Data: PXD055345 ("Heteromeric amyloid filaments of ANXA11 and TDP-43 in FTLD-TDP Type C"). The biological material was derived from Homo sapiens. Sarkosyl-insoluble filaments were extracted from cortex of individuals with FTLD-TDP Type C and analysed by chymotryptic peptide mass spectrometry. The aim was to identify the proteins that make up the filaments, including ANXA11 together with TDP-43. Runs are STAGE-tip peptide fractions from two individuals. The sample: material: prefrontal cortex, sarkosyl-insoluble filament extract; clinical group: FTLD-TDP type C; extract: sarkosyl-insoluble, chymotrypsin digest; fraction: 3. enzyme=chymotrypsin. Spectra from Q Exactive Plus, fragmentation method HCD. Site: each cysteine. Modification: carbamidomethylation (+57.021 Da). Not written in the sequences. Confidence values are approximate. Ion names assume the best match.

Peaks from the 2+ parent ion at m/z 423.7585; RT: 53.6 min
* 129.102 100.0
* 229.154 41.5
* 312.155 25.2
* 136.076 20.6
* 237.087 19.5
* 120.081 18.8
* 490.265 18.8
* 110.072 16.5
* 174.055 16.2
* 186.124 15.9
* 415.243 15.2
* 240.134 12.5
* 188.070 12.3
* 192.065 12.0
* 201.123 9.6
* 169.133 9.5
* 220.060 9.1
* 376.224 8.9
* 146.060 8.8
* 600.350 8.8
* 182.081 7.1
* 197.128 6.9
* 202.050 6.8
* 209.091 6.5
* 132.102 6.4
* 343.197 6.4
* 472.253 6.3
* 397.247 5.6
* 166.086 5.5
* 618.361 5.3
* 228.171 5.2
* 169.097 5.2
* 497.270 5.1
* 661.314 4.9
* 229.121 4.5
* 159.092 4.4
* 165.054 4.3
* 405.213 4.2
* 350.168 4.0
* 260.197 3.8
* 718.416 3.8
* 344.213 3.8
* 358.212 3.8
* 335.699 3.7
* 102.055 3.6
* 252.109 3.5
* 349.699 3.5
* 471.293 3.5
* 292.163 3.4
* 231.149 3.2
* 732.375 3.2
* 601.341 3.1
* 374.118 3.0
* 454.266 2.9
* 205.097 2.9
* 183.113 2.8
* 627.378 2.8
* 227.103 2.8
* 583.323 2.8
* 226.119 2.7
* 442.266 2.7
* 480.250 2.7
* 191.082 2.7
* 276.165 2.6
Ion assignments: 120.08 = Imm-F, 132.10 = y1, 226.12 = b2-H2O, 227.10 = b2-NH3, 229.15 = y2, 343.20 = b3, 349.70 = b6-NH3 2+, 358.21 = b6 2+, 376.22 = y3, 415.24 = precursor-NH3 2+, 454.27 = b4-NH3, 471.29 = b4, 490.27 = int DVKF, 600.35 = b5-H2O, 601.34 = b5-NH3, 618.36 = b5, 718.42 = y6
Peptide: KDVKFPL 0.99
Molecular formula: C41H67N9O10
Precursor mass error: +1.6 ppm
Intensity explained: 27%
Taxon: Homo sapiens
Observed mass: 845.502 Da
Order not shown by the fragments: D2-V3